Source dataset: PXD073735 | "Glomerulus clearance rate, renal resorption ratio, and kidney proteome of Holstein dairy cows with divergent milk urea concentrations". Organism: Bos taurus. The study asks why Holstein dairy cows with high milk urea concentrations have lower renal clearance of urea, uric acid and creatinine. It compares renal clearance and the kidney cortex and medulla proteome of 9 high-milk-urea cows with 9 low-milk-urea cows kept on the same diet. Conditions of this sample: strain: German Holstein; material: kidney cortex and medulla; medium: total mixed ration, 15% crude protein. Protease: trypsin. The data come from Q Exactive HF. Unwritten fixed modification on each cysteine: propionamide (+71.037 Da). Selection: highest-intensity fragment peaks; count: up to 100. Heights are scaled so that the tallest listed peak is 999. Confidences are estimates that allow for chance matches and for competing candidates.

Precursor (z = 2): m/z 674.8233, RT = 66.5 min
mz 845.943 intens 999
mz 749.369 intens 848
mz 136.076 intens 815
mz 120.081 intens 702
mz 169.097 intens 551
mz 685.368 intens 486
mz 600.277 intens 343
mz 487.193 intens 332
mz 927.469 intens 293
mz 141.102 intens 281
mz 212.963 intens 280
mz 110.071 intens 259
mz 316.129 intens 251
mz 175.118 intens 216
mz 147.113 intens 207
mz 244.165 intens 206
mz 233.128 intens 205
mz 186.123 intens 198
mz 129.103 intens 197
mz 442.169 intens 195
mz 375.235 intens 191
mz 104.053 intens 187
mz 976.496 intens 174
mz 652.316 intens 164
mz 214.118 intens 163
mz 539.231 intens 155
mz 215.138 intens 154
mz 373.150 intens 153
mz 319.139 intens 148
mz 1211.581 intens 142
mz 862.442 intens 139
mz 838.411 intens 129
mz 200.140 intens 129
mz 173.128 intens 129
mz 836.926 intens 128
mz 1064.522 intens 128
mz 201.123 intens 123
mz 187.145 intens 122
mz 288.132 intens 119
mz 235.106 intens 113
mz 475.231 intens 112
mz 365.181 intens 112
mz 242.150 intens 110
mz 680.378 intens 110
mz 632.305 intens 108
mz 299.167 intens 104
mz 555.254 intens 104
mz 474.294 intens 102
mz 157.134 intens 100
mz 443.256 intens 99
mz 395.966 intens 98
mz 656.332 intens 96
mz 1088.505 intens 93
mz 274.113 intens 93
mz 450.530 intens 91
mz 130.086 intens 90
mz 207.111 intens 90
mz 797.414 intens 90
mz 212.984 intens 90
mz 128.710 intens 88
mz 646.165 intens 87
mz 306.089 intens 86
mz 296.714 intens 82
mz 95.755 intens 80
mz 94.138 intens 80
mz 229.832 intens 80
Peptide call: [Gln->pyro-Glu]-QGFGNLPICM[Oxidation]AK, 0.99
Chemical formula: C59H93N15O17S2
Error: +0.4 ppm
Matched intensity: 38%
Cleavages seen: 8 of 11
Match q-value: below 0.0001
Neutral mass: 1347.632 Da
Order not shown by the fragments: Q1-F3, M10-A11
Marked peaks:
immonium M: 104.053
immonium F: 120.081
y1-18: 129.103
y1-17: 130.086
y1: 147.113
y2-18: 200.140
y2-17: 201.123
a3: 288.132
b3: 316.129
FGN internal: 319.139
y3: 365.181
b4: 373.150
y4-64: 475.231
b5: 487.193
y4: 539.231
b6: 600.277
y5: 652.316
y6-64: 685.368
y6: 749.369
y8: 976.496